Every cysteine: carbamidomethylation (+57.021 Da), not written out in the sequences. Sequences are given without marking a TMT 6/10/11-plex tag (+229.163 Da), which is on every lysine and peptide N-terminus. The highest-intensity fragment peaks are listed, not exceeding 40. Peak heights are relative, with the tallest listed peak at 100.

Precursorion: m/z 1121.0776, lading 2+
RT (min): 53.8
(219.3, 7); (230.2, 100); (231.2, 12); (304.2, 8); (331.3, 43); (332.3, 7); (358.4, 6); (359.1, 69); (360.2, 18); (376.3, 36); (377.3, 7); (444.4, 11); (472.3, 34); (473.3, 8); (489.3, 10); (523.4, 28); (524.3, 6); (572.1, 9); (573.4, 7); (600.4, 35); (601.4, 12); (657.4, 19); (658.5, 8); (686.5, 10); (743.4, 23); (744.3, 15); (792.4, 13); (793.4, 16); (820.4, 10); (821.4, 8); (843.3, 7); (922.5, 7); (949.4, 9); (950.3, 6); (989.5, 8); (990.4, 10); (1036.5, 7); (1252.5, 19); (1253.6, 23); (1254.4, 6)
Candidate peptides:
#1 ELQGYESTDFVGYFK: 99%
PTMs: only the fixed ones
Mass error: -0.0 ppm
Intensity explained: 65%
Backbone bonds with an ion: 12 of 14
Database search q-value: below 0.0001
Protein's organism: Mus musculus
Residues the ladder does not order: T8-D9, F10-V11
Ion assignments: {"y1 +K": 376.3, "y2 +F": 523.4, "y3 +Y": 686.5, "y4 +G": 743.4, "y6 +FV": 989.5, "y11^2+": 793.4, "b1 +E": 359.1, "b2 +L": 472.3, "b3 +Q": 600.4, "b4 +G": 657.4, "b5 +Y": 820.4, "b6 +E": 949.4, "b7 +S": 1036.5, "b9 +TD": 1252.5, "a1": 331.3, "a2": 444.4, "a5": 792.4, "b1 isotope": 360.2, "y1 isotope": 377.3, "b2 isotope": 473.3, "y2 isotope": 524.3, "b3 isotope": 601.4, "b4 isotope": 658.5, "b6 isotope": 950.3}

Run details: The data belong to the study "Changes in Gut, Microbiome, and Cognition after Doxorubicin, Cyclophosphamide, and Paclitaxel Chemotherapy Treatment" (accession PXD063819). Organism(s): Mus musculus. Digestion protease: trypsin. Tandem mass spectra were obtained on Orbitrap Eclipse. Fragments were measured at unit resolution, so match them within 0.5 m/z.